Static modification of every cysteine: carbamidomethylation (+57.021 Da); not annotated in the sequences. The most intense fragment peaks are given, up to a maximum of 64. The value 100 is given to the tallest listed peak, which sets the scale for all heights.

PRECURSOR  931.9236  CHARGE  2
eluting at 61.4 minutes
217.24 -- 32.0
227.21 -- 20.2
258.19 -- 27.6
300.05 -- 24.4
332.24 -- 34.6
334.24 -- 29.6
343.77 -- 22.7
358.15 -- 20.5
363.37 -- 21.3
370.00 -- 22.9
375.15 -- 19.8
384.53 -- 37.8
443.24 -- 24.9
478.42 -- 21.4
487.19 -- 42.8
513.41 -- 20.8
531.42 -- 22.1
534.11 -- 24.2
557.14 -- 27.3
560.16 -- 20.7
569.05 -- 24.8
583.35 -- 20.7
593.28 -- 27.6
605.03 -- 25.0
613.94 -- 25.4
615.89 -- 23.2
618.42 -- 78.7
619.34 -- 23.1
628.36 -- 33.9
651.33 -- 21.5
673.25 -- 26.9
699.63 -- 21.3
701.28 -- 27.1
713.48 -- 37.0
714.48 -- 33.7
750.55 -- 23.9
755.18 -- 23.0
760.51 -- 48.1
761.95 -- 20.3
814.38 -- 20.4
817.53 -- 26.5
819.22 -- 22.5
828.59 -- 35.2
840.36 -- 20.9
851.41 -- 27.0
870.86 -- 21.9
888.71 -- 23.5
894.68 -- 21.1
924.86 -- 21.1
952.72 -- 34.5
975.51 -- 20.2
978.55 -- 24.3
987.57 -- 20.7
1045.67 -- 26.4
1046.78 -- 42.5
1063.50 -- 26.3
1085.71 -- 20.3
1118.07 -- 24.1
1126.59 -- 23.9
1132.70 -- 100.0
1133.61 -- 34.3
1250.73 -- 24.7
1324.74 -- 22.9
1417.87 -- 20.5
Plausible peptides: {"VGDDGTWSADVAAPTEGSK": 0.60, "none of these": 0.40}
Labelled peaks:
m/z 1132.70: y12
m/z 618.42: y6
m/z 760.51: y8
m/z 713.48: b7-H2O
m/z 1133.61: y12 iso1
m/z 217.24: y2-NH3
m/z 1045.67: y11
m/z 619.34: y6 iso1
m/z 1324.74: b14-H2O
m/z 1085.71: b11-H2O

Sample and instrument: Protease for the digest: trypsin. Fragmentation | HCD. The fragment scans are low resolution (about ±0.5 m/z).